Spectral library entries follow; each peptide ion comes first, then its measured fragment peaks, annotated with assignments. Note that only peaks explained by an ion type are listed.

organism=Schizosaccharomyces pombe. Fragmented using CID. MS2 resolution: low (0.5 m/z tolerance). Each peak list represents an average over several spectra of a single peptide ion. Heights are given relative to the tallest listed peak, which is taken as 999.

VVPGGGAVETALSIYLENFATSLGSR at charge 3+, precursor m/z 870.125
BEGIN PEAKS
	319.20	131 [y(3)]
	432.30	117 [y(4)]
	519.30	170 [y(5)]
	620.40	175 [y(6)]
	691.50	107 [y(7)]
	952.50	85 [y(9)]
	959.70	141 [b(19) 2+]
	995.00	155 [b(20) 2+]
	1045.60	174 [b(21) 2+]
	1080.20	128 [b(22)-H2O 2+]
	1136.70	285 [b(23)-H2O 2+]
	1174.20	226 [b(24) 2+]
	1205.80	999 [y(24) 2+]
	1217.70	112 [b(25) 2+]
	1251.60	105 [b(14)]
	1252.70	42 [b(14) M+1]
END PEAKS
Confidence: near certain

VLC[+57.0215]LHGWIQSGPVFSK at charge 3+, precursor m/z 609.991
BEGIN PEAKS
	355.10	536 [b(3)-H2O]
	361.30	76 [y(7) 2+]
	381.30	113 [y(3)]
	416.30	312 [y(8)-H2O 2+]
	433.80	149 [b(7) 2+]
	481.80	230 [y(9) 2+]
	490.30	318 [b(8) 2+]
	554.20	301 [b(9) 2+]
	575.00	208 [y(10) 2+]
	634.30	392 [y(6)]
	635.30	90 [y(6) M+1]
	671.70	70 [y(12) 2+]
	715.40	114 [b(13)-H2O 2+]
	721.30	836 [y(7)]
	722.30	241 [y(7) M+1]
	724.60	72 [b(13) 2+]
	728.50	160 [y(13) 2+]
	808.40	999 [y(14) 2+]
	849.40	291 [y(8)]
	850.50	172 [y(8) M+1]
	865.20	166 [y(15) 2+]
	866.40	422 [b(7)]
	867.50	194 [b(7) M+1]
	979.40	282 [b(8)]
	980.60	142 [b(8) M+1]
END PEAKS
Confidence: near certain

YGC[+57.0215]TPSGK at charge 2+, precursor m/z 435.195
BEGIN PEAKS
	193.10	94 [a(2)]
	204.20	28 [y(2)]
	221.10	159 [b(2)]
	291.10	57 [y(3)]
	325.30	151 [y(6) 2+]
	388.20	238 [y(4)]
	389.30	59 [y(4) M+1]
	426.00	999 [p-H2O 2+]
	471.30	41 [y(5)-H2O]
	482.20	43 [b(4)]
	489.30	422 [y(5)]
	490.40	81 [y(5) M+1]
	632.30	27 [y(6)-NH3]
	649.30	485 [y(6)]
	650.30	94 [y(6) M+1]
	706.40	310 [y(7)]
	707.40	61 [y(7) M+1]
END PEAKS
Confidence: near certain